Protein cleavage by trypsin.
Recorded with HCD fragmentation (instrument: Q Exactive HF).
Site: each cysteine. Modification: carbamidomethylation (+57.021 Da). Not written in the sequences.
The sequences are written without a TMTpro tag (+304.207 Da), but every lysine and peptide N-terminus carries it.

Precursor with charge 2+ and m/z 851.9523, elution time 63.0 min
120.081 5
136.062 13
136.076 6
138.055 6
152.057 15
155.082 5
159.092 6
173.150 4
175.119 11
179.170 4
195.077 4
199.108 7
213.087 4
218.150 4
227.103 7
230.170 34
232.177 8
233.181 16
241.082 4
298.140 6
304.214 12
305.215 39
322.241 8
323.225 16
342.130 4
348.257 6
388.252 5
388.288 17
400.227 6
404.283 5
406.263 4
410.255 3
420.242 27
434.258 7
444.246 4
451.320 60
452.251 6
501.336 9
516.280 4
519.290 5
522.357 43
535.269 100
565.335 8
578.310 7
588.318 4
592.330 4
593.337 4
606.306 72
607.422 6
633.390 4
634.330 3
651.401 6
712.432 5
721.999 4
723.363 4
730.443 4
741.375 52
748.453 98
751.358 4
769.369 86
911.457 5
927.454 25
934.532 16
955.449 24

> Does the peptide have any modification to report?
No.

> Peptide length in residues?
Number of residues: 9.

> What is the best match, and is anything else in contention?
DDAYWPEAK (0.99)

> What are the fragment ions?
Imm-Y = 136.076 | Imm-W = 159.092 | int PE-CO = 199.108 | int PE = 227.103 | int PEA = 298.140 | cleaved tag = 305.215 | b1 = 420.242 | y1 = 451.320 | y2 = 522.357 | b2 = 535.269 | a3 = 578.310 | b3 = 606.306 | y3-H2O = 633.390 | y3 = 651.401 | y4-H2O = 730.443 | a4 = 741.375 | y4 = 748.453 | b4-H2O = 751.358 | b4 = 769.369 | a5 = 927.454 | y5 = 934.532 | b5 = 955.449